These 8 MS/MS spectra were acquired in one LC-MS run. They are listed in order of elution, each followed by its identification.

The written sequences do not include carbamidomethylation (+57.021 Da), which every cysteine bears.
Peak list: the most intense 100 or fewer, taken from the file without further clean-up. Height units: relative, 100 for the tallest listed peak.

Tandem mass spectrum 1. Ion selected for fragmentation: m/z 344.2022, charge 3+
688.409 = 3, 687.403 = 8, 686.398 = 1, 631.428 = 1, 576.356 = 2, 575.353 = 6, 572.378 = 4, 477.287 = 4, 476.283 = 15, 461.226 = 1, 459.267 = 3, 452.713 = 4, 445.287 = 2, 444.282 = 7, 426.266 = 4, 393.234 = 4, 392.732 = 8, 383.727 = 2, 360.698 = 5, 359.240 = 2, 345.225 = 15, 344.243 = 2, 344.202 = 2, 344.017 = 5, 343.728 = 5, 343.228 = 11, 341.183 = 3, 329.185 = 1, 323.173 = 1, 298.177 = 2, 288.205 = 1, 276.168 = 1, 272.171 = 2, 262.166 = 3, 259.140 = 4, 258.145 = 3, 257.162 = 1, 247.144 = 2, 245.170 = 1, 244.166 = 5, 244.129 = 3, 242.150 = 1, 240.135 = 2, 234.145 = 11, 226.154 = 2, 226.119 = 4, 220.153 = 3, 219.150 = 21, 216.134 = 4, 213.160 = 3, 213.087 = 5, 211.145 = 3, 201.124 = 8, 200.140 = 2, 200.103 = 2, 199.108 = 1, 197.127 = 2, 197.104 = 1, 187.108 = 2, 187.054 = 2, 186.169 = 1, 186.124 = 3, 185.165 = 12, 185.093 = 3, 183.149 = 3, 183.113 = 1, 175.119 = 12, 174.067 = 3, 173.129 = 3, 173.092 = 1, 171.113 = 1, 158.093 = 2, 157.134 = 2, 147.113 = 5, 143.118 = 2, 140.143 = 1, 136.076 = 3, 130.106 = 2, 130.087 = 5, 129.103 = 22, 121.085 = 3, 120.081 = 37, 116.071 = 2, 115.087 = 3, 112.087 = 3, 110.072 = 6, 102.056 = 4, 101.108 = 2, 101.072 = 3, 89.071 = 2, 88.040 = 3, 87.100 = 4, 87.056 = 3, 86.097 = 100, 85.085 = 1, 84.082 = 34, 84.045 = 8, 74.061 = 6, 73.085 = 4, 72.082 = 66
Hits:
#1 VFPDKPISK: very strong
Error: -1.1 ppm | Bond coverage: 6 of 8 | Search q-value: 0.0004
Assignments:
| m/z | ion |
|---|---|
| 72.082 | imm. V |
| 73.085 | imm. V isotope |
| 74.061 | y1++ |
| 84.082 | imm. K-NH3 |
| 85.085 | imm. K-NH3 isotope |
| 86.097 | imm. L/I |
| 87.100 | imm. L/I isotope |
| 88.040 | imm. D |
| 101.108 | imm. K |
| 120.081 | imm. F |
| 121.085 | imm. F isotope |
| 129.103 | y1-H2O |
| 130.087 | y1-NH3 |
| 130.106 | y1-H2O isotope |
| 147.113 | y1 |
| 173.129 | IS-CO internal |
| 183.113 | IS-H2O internal |
| 183.149 | PI-CO internal |
| 185.093 | PD-CO internal |
| 201.124 | IS internal |
| 211.145 | PI internal |
| 213.087 | PD internal |
| 216.134 | y2-H2O |
| 219.150 | a2 |
| 220.153 | a2 isotope |
| 226.154 | KP internal |
| 234.145 | y2 |
| 244.129 | DK internal |
| 247.144 | b2 |
| 298.177 | PIS internal |
| 341.183 | PDK internal |
| 344.202 | parent+++ |
| 383.727 | y7-H2O++ |
| 392.732 | y7++ |
| 393.234 | y7++ isotope |
| 444.282 | y4 |
| 445.287 | y4 isotope |
| 572.378 | y5 |
| 687.403 | y6 |
| 688.409 | y6 isotope |

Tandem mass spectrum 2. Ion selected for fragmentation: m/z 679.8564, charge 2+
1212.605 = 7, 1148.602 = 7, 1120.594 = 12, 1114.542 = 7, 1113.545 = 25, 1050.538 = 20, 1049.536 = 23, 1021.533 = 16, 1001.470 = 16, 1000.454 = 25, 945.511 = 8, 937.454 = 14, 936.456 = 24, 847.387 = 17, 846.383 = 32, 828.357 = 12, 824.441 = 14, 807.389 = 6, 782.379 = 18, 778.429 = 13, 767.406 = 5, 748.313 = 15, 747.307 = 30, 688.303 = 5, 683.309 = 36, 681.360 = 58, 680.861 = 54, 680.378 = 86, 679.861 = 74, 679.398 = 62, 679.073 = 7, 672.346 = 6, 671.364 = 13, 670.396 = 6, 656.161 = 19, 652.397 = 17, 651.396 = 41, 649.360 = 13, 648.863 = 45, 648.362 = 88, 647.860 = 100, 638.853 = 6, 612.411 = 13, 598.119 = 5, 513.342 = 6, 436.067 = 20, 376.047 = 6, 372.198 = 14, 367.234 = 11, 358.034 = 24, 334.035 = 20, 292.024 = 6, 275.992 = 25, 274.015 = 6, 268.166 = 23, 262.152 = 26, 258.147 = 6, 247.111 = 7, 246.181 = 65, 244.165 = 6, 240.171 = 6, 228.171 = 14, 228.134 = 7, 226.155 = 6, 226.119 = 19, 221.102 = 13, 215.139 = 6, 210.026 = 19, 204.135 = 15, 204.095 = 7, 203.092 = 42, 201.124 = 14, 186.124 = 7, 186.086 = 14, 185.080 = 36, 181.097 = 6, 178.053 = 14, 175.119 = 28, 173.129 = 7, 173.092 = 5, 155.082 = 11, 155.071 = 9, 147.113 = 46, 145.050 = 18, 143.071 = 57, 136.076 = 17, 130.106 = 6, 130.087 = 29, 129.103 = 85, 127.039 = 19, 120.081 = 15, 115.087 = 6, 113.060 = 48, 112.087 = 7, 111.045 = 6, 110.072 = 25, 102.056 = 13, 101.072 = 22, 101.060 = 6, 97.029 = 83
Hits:
#1 EAAM[+15.9949]RGDVPGLVK: very strong
Error: -3.0 ppm | Bond coverage: 5 of 12 | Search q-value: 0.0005
Assignments:
| m/z | ion |
|---|---|
| 102.056 | a1 |
| 112.087 | imm. R-NH3 |
| 129.103 | y1-H2O |
| 130.087 | y1-NH3 |
| 130.106 | y1-H2O isotope |
| 147.113 | y1 |
| 173.092 | a2 |
| 228.171 | y2-H2O |
| 246.181 | y2 |
| 513.342 | y5 |
| 612.411 | y6 |
| 647.860 | parent-CH4SO++ |
| 648.362 | parent-CH4SO++ isotope |
| 648.863 | parent-CH4SO++ 2nd isotope |
| 649.360 | parent-CH4SO++ 3rd isotope |
| 679.861 | parent++ |
| 683.309 | b7-CH4SO |
| 747.307 | b7 |
| 748.313 | b7 isotope |
| 782.379 | b8-CH4SO |
| 828.357 | b8-H2O |
| 846.383 | b8 |
| 847.387 | b8 isotope |
| 936.456 | b10-CH4SO |
| 937.454 | b10-CH4SO isotope |
| 1000.454 | b10 |
| 1049.536 | b11-CH4SO |
| 1050.538 | b11-CH4SO isotope |
| 1113.545 | b11 |
| 1114.542 | b11 isotope |
| 1212.605 | b12 |

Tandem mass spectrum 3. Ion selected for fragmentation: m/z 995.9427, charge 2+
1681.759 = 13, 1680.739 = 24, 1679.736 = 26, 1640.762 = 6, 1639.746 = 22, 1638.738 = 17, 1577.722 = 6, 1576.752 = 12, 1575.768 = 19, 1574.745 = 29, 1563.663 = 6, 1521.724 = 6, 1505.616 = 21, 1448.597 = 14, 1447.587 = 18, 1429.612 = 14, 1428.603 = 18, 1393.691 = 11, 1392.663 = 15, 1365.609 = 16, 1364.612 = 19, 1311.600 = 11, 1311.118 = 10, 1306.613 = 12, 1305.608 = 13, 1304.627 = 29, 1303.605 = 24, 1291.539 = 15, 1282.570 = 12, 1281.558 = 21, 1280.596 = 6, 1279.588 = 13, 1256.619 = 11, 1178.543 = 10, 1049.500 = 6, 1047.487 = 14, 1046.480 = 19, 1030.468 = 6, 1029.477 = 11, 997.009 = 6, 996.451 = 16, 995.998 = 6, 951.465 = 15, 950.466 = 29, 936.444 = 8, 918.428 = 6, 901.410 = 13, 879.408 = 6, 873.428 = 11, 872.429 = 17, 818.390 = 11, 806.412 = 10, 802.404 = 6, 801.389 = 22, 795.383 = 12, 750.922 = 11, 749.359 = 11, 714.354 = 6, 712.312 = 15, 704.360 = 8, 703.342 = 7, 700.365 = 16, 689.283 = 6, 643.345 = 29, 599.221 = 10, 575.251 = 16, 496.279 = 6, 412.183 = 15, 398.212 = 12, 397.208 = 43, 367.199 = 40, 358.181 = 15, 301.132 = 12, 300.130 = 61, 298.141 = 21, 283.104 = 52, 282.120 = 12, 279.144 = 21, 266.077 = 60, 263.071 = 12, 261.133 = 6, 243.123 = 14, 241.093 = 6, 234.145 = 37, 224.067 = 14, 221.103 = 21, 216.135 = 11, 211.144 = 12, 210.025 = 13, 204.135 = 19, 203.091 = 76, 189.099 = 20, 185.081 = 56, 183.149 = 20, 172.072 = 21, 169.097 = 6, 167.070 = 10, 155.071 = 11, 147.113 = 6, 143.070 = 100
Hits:
#1 M[+15.9949]DAHQLTEEGYYGIYGK: strong
Error: -3.5 ppm | Bond coverage: 9 of 16 | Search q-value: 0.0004
Assignments:
| m/z | ion |
|---|---|
| 147.113 | y1 |
| 204.135 | y2 |
| 263.071 | b2 |
| 367.199 | y3 |
| 599.221 | b5 |
| 700.365 | y6 |
| 712.312 | b6 |
| 749.359 | b7-CH4SO |
| 1049.500 | y9 |
| 1178.543 | y10 |
| 1279.588 | y11 |
| 1280.596 | y11 isotope |
| 1291.539 | b11 |
| 1392.663 | y12 |

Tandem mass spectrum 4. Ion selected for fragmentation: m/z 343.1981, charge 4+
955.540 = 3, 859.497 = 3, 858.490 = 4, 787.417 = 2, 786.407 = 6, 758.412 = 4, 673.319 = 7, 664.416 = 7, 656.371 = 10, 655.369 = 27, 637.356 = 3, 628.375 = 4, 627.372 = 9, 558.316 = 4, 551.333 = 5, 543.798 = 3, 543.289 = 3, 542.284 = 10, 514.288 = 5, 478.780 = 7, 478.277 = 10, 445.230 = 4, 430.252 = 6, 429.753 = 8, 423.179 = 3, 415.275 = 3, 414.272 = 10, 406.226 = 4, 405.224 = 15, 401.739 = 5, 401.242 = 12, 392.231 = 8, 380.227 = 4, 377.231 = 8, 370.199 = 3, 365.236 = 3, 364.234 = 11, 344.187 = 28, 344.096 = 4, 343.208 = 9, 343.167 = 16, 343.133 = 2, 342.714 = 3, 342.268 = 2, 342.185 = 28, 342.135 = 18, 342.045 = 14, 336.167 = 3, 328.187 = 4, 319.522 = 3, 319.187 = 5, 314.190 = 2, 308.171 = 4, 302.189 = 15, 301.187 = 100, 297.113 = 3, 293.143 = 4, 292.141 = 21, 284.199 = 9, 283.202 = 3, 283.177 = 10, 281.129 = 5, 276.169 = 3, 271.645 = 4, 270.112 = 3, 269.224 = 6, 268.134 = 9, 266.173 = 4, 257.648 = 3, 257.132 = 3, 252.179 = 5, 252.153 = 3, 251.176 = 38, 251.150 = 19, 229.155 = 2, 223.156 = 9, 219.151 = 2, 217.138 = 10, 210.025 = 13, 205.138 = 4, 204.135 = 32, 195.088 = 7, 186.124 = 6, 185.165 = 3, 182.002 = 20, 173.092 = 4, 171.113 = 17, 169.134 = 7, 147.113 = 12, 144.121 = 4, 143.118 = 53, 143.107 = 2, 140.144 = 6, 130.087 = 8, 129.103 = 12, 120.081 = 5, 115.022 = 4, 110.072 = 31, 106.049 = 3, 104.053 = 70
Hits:
#1 IGIMPGHIHLPGK: very strong
Error: -4.9 ppm | Bond coverage: 11 of 12 | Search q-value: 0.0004
Assignments:
| m/z | ion |
|---|---|
| 104.053 | imm. M |
| 110.072 | imm. H |
| 129.103 | y1-H2O |
| 130.087 | y1-NH3 |
| 143.118 | a2 |
| 144.121 | a2 isotope |
| 147.113 | y1 |
| 171.113 | b2 |
| 186.124 | y2-H2O |
| 195.088 | GH internal |
| 204.135 | y2 |
| 205.138 | y2 isotope |
| 223.156 | HI-CO internal |
| 251.150 | HI internal |
| 252.153 | HI internal isotope |
| 276.169 | y5++ |
| 283.177 | y3-H2O |
| 284.199 | b3 |
| 292.141 | PGH internal |
| 293.143 | PGH internal isotope |
| 301.187 | y3 |
| 302.189 | y3 isotope |
| 308.171 | GHI internal |
| 319.187 | y9+++ |
| 319.522 | y9+++ isotope |
| 342.185 | IMP internal |
| 364.234 | IHL internal |
| 365.236 | IHL internal isotope |
| 401.242 | y7++ |
| 405.224 | PGHI internal |
| 406.226 | PGHI internal isotope |
| 414.272 | y4 |
| 415.275 | y4 isotope |
| 423.179 | MPGH internal |
| 429.753 | y8++ |
| 430.252 | y8++ isotope |
| 445.230 | GHIH internal |
| 478.277 | y9++ |
| 478.780 | y9++ isotope |
| 542.284 | PGHIH internal |
| 543.289 | PGHIH internal isotope |
| 543.798 | y10++ |
| 551.333 | y5 |
| 655.369 | PGHIHL internal |
| 656.371 | PGHIHL internal isotope |
| 664.416 | y6 |
| 858.490 | y8 |
| 859.497 | y8 isotope |
| 955.540 | y9 |

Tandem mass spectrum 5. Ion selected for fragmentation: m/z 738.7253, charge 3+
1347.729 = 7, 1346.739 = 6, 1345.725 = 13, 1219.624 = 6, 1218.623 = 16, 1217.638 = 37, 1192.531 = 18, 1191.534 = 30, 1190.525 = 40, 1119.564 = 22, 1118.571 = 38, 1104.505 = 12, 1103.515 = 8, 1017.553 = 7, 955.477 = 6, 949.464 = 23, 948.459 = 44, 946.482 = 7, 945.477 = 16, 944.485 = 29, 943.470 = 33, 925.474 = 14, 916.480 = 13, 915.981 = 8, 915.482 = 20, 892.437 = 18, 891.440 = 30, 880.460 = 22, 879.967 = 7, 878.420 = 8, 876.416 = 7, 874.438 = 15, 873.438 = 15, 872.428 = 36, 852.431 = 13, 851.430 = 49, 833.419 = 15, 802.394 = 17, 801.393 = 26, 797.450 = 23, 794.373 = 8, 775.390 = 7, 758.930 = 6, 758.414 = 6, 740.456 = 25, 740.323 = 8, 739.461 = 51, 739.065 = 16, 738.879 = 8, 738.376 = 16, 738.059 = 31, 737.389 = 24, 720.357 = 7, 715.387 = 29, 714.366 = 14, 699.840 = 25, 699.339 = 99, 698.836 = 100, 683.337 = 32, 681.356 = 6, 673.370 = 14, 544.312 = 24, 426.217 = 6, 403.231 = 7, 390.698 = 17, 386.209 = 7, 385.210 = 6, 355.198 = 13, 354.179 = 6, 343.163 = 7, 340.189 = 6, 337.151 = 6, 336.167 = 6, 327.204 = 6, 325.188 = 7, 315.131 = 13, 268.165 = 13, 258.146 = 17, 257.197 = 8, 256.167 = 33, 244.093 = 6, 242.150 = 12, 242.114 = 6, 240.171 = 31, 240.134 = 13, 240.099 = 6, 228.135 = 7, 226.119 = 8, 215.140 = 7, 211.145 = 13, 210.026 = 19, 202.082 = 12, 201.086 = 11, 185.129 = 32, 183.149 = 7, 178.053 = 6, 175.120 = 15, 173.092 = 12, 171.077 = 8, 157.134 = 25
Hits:
#1 ALAEAGADAVKVGIGPGSICTTR: very strong
Error: +3.0 ppm | Bond coverage: 11 of 22 | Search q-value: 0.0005
Assignments:
| m/z | ion |
|---|---|
| 157.134 | a2 |
| 175.120 | y1 |
| 185.129 | b2 |
| 228.135 | GIG internal |
| 240.134 | GSI-H2O internal |
| 242.114 | PGS internal |
| 244.093 | GAD internal |
| 256.167 | b3 |
| 258.146 | GSI internal |
| 268.165 | IGP internal |
| 315.131 | AGAD internal |
| 325.188 | GIGP internal |
| 327.204 | VGIG internal |
| 355.198 | PGSI internal |
| 385.210 | b4 |
| 673.370 | y13++ |
| 758.414 | y15++ |
| 851.430 | b10-H2O |
| 852.431 | b10-H2O isotope |
| 879.967 | y18++ |
| 891.440 | y8 |
| 892.437 | y8 isotope |
| 915.482 | y19++ |
| 915.981 | y19++ isotope |
| 916.480 | y19++ 2nd isotope |
| 948.459 | y9 |
| 949.464 | y9 isotope |
| 1118.571 | y11 |
| 1217.638 | y12 |
| 1345.725 | y13 |
| 1346.739 | y13 isotope |

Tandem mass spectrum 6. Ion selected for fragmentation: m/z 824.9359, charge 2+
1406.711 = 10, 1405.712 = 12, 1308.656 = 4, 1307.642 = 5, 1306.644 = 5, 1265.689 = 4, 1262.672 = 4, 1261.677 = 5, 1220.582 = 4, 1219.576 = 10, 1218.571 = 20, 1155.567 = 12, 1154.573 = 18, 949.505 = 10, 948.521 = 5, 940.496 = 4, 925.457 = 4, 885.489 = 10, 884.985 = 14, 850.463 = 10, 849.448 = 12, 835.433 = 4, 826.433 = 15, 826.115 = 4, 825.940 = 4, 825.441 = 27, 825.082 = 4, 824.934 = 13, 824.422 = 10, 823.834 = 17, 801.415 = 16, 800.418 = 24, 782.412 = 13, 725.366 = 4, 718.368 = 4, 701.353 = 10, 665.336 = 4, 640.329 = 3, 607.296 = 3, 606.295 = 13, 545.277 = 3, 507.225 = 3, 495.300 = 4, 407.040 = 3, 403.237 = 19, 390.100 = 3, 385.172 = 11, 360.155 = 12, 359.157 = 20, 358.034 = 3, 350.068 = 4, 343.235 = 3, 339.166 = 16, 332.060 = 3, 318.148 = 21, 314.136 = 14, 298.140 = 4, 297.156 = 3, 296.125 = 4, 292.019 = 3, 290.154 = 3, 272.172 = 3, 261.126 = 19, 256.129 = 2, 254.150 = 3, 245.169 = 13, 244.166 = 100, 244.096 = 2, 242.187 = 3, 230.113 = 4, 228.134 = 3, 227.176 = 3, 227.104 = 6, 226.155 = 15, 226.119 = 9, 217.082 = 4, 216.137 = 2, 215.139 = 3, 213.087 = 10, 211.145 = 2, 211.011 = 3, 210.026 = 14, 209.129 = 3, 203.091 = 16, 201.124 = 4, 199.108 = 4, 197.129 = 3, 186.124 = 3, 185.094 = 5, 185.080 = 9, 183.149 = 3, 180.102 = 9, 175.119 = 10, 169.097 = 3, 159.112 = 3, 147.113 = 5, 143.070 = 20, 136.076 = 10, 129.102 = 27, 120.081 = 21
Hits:
#1 SPEASTKVPDFFVPK: very strong
Error: +3.9 ppm | Bond coverage: 8 of 14 | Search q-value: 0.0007
Assignments:
| m/z | ion |
|---|---|
| 120.081 | imm. F |
| 129.102 | y1-H2O |
| 147.113 | y1 |
| 185.094 | b2 |
| 226.155 | y2-H2O |
| 244.166 | y2 |
| 245.169 | y2 isotope |
| 296.125 | b3-H2O |
| 298.140 | PEA internal |
| 314.136 | b3 |
| 343.235 | y3 |
| 360.155 | PDF internal |
| 385.172 | b4 |
| 507.225 | PDFF internal |
| 606.295 | PDFFV internal |
| 607.296 | PDFFV internal isotope |
| 701.353 | b7 |
| 782.412 | b8-H2O |
| 800.418 | b8 |
| 801.415 | b8 isotope |
| 824.934 | parent++ |
| 849.448 | y7 |
| 948.521 | y8 |
| 1306.644 | b12 |
| 1307.642 | b12 isotope |
| 1308.656 | b12 2nd isotope |
| 1405.712 | b13 |
| 1406.711 | b13 isotope |

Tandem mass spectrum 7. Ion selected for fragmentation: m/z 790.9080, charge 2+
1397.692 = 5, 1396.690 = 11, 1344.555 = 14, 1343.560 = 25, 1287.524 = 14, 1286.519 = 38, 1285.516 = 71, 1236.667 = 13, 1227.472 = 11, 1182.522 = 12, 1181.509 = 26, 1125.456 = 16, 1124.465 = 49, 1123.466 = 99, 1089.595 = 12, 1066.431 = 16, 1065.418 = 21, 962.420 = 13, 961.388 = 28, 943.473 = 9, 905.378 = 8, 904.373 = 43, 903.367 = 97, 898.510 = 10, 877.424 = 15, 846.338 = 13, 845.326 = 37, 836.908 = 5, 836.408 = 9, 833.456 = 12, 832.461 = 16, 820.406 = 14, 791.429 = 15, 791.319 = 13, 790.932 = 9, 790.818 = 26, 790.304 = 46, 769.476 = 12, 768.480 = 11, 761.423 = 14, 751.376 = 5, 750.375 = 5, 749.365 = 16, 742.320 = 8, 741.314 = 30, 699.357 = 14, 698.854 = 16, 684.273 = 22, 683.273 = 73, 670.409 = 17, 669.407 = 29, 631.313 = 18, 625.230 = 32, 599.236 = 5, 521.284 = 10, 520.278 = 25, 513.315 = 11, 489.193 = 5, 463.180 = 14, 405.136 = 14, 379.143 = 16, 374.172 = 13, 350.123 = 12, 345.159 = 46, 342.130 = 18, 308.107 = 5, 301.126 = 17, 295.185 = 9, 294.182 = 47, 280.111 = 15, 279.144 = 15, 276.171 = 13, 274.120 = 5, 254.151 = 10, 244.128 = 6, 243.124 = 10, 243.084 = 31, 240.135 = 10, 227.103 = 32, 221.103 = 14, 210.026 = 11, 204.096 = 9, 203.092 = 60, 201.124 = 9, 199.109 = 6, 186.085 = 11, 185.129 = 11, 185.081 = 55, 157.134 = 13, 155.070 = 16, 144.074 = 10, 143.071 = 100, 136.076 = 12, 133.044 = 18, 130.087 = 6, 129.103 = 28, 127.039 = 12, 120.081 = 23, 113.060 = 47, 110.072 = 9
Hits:
#1 AICFKEALQPEFK: very strong
Error: -3.4 ppm | Bond coverage: 7 of 12 | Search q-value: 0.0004
Assignments:
| m/z | ion |
|---|---|
| 120.081 | imm. F |
| 129.103 | y1-H2O |
| 130.087 | y1-NH3 |
| 133.044 | imm. C(cam) |
| 157.134 | a2 |
| 185.129 | b2 |
| 276.171 | y2-H2O |
| 294.182 | y2 |
| 295.185 | y2 isotope |
| 345.159 | b3 |
| 520.278 | y4 |
| 521.284 | y4 isotope |
| 631.313 | y5-NH3 |
| 698.854 | y11++ |
| 699.357 | y11++ isotope |
| 749.365 | b6 |
| 750.375 | b6 isotope |
| 761.423 | y6 |
| 820.406 | b7 |
| 832.461 | y7 |
| 1089.595 | y9 |
| 1236.667 | y10 |
| 1396.690 | y11 |
| 1397.692 | y11 isotope |

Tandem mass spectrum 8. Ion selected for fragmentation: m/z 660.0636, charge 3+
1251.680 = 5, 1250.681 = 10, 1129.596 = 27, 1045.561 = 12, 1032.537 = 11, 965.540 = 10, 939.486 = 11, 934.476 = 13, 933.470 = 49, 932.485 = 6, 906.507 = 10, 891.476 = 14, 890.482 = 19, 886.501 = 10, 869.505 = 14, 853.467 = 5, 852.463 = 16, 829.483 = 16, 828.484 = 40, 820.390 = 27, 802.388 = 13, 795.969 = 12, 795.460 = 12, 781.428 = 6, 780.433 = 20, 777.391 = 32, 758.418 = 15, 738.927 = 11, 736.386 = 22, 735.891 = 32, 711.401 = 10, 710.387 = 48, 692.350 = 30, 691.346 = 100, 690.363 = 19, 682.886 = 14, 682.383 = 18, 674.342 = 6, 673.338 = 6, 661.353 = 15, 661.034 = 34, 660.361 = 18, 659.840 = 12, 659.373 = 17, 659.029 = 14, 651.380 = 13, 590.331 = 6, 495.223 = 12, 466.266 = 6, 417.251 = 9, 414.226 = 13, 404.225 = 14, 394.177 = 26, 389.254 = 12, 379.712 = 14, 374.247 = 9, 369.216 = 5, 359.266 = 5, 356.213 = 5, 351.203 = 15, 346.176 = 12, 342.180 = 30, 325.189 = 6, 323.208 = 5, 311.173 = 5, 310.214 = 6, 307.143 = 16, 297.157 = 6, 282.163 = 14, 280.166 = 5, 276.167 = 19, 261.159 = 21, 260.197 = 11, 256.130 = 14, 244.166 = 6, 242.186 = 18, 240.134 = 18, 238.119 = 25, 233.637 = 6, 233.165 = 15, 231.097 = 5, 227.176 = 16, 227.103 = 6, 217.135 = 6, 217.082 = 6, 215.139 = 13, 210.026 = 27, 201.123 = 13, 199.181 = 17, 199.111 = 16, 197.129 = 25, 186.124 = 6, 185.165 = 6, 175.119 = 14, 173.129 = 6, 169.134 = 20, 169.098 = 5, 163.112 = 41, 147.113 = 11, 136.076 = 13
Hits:
#1 IKFLLLEGVHPSAVDVLK: strong
Error: +1.4 ppm | Bond coverage: 10 of 17 | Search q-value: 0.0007
Assignments:
| m/z | ion |
|---|---|
| 147.113 | y1 |
| 186.124 | b3-H2O++ |
| 242.186 | b2 |
| 260.197 | y2 |
| 359.266 | y3 |
| 389.254 | b3 |
| 682.383 | y13++ |
| 682.886 | y13++ isotope |
| 738.927 | y14++ |
| 795.460 | y15++ |
| 795.969 | y15++ isotope |
| 828.484 | y8 |
| 829.483 | y8 isotope |
| 965.540 | y9 |
| 1250.681 | y12 |
| 1251.680 | y12 isotope |

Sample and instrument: Enzymatic digestion was performed using trypsin. The peptide ions were fragmented by HCD; the mass spectrometer was Q Exactive HF.